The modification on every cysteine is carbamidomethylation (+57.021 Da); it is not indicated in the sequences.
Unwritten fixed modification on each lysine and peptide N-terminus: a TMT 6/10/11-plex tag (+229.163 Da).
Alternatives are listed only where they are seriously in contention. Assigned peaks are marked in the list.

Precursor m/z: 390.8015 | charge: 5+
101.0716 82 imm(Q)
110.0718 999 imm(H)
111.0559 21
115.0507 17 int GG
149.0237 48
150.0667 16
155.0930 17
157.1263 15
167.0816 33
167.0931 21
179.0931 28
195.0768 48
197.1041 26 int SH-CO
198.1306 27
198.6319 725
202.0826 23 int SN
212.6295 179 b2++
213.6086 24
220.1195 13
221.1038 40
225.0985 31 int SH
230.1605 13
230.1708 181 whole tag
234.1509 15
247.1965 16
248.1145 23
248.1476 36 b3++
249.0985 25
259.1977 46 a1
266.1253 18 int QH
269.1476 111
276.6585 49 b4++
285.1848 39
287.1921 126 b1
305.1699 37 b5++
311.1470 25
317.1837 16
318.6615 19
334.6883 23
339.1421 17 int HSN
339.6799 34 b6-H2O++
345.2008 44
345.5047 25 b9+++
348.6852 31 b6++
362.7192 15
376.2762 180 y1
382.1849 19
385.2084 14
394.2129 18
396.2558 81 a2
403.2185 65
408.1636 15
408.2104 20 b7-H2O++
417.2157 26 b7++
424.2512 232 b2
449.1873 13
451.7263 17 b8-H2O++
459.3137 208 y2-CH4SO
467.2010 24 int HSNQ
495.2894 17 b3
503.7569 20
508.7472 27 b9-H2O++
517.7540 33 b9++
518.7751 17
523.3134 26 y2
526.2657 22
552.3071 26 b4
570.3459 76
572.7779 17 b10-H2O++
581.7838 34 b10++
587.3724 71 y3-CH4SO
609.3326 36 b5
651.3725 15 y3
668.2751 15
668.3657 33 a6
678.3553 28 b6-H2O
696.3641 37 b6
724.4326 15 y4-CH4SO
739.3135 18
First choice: GHAGGSHSNQHQM(ox)K (99%)
Elemental formula: C74[13C]8H130N26[15N]2O25S
Monoisotopic mass: 1948.9692 Da
Intensity explained: 64%
Measured neutral mass: 1948.971 Da
Residues whose order the peaks leave open: S8-N9

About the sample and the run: The sample material stems from Mus musculus. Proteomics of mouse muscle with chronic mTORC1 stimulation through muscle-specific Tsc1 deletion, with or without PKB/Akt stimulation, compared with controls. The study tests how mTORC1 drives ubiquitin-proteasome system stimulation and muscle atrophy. The protease here was trypsin. The mass spectrometer was Q Exactive HF.